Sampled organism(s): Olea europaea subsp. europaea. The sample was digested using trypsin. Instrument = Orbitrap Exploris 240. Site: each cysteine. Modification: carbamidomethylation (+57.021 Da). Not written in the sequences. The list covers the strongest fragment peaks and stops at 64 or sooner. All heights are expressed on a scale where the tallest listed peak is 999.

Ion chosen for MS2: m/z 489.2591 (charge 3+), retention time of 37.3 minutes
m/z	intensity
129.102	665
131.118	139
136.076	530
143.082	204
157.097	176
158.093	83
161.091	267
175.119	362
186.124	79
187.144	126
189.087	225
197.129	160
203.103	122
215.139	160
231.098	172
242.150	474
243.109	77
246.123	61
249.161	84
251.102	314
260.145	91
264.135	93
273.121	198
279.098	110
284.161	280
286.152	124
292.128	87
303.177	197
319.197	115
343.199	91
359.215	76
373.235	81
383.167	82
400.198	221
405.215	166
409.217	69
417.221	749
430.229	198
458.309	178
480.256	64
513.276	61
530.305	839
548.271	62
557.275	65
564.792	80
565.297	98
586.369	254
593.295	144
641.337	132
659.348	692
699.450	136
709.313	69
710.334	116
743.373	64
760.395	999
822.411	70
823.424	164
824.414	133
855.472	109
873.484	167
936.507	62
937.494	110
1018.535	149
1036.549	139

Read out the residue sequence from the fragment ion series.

Since the precursor at m/z 489.2591 has charge 3+, its neutral mass is 1464.755 Da.

y ladder from the C-terminus, baseline water + proton = 19.018:
y1 175.119: +156.101 = R
y2 303.177: +128.058 = Q
y3 417.221: +114.044 = N
y4 530.305: +113.084 = L/I
y5 659.348: +129.043 = E
y6 760.395: +101.047 = T
y7 873.484: +113.089 = L/I
y8 1036.549: +163.065 = Y
From the end of the y ladder to the whole peptide (MH+): 429.21 = residues not identified by this step

From the N-terminus, the b series, with one proton (1.007) as its origin:
b2 189.087: +188.080 = a gap that may be G + M, or S + T (this step gives no order)
b4 430.229: +241.142 = a gap that may be L/I + Q (this step gives no order)
b5 593.295: +163.066 = Y

Putting the steps together: <188.080><241.142>YLTELNQR. This is not a full sequence. Each L may be isoleucine.

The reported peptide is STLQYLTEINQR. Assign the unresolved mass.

The gap of 188.080 is ST, calculated 188.080.
The gap of 241.142 is LQ, calculated 241.143.
Calculated mass 1464.757 Da; observed 1464.755 Da.

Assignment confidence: 99%
What each peak is: Imm-Y (136.076), y1-NH3 (158.093), a2 (161.091), y1 (175.119), int(TL-CO) (187.144), b2 (189.087), int(TL-H2O) (197.129), int(TE-CO) (203.103), int(TL) (215.139), int(TE) (231.098), int(LQ) (242.150), int(NQ) (243.109), int(QY-CO) (264.135), b3-H2O (284.161), y2-NH3 (286.152), int(QY) (292.128), y2 (303.177), int(TLQ) (343.199), y3-NH3 (400.198), int(LQY) (405.215), y3 (417.221), b4 (430.229), y4-NH3 (513.276), y4 (530.305), a5 (565.297), b5 (593.295), y5-H2O (641.337), y5 (659.348), y6-NH3 (743.373), y6 (760.395), y7-H2O (855.472), y7 (873.484), y8-H2O (1018.535), y8 (1036.549)